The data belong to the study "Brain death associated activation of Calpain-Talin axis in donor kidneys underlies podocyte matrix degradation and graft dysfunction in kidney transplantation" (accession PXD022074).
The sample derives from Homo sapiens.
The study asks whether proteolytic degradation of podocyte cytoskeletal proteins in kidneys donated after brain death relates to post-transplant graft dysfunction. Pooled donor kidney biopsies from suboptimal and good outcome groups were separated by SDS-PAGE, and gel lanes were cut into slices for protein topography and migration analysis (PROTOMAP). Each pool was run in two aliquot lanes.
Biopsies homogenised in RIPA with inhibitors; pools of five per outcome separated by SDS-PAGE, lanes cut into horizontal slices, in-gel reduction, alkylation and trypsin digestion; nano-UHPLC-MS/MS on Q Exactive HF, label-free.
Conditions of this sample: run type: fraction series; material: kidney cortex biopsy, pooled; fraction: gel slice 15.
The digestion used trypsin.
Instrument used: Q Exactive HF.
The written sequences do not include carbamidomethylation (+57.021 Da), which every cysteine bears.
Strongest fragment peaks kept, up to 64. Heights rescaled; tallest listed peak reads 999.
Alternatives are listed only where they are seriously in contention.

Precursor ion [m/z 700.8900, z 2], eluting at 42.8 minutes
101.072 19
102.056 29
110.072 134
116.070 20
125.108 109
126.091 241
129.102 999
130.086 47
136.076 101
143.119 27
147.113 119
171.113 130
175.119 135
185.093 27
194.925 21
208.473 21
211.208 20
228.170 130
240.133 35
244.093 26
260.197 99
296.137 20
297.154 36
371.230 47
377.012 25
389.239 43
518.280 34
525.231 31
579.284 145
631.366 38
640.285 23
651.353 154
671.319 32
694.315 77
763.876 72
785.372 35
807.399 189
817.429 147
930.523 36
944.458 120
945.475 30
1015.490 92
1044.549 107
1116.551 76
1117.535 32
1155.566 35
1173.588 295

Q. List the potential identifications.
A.
* VKENIDALEELK (90%)

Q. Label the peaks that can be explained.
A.
147.113: y1
260.197: y2
389.239: y3
518.280: y4
631.366: y5
817.429: y7
930.523: y8
1044.549: y9
1173.588: y10
651.353: y11^2+
228.170: b2
129.102: y1-18
130.086: y1-17
371.230: y3-18
102.056: immonium E

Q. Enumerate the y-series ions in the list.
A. y1, y2, y3, y4, y5, y7, y8, y9, y10 and y11.

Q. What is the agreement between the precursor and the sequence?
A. By calculation the m/z is 700.8852, which means an error of +6.8 ppm.

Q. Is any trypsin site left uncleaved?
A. 1 missed: after K2.

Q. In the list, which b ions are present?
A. b2.